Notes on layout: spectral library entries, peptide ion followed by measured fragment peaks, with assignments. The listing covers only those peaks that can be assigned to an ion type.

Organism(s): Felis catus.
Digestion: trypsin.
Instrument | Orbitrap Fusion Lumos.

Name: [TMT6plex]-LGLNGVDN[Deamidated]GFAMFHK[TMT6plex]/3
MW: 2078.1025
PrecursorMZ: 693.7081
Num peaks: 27
104.052 87 imm(M)
110.070 248 imm(H)
120.080 663 imm(F)
157.096 79 GV internal
230.169 793 intact tag
231.059 83 DN[Deamidated] internal
257.169 437 y2²⁺
276.133 87 GFA internal
330.703 224 y3²⁺
343.252 120 b1
376.273 999 y1
396.222 112 y4²⁺
431.742 70 y5²⁺
513.331 491 y2
533.789 69 y7²⁺
627.399 137 b4
660.398 450 y3
684.417 252 b5
783.485 144 b6
791.436 288 y4
862.474 200 y5
898.513 115 b7
1013.536 196 b8
1070.556 582 b9
1189.633 90 a10
1217.631 90 b10
1288.655 233 b11
Posterior probability: 98%

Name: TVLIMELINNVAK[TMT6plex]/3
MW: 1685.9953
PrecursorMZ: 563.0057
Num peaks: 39
104.053 14 imm(M)
173.128 340 a2
199.180 70 LI-CO internal
201.123 214 b2
217.136 18 IM-CO internal
227.175 49 LI internal
228.134 19 IN internal
229.092 54 NN internal
230.170 77 intact tag
233.095 20 ME-CO internal
243.133 18 EL internal
245.131 25 IM internal
261.090 81 ME internal
296.196 15 b3-H2O
314.207 131 b3
328.161 21 NNV internal
342.176 13 INN internal
356.217 15 ELI internal
358.215 14 LIM internal
374.173 137 IME internal
376.275 251 y1
409.280 17 b4-H2O
427.290 42 b4
447.311 999 y2
487.257 90 LIME internal
540.321 14 b5-H2O
546.380 132 y3
558.330 16 b5
643.395 24 y4-NH3
660.422 89 y4
669.361 70 b6-H2O
687.371 62 b6
757.438 70 y5-NH3
774.464 138 y5
782.445 43 b7-H2O
800.454 41 b7
870.520 31 y6-NH3
887.546 37 y6
1000.632 14 y7
Posterior probability: 99%

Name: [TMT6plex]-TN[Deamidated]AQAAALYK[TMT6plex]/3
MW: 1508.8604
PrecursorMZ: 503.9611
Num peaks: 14
101.071 184 imm(Q)
136.075 335 imm(Y)
230.169 653 intact tag
376.275 999 y1
418.248 287 a2
446.243 152 b2
517.281 187 b3
539.337 510 y2
645.338 311 b4
652.421 174 y3
716.374 212 b5
723.457 130 y4
787.411 120 b6
858.447 170 b7
Posterior probability: 98%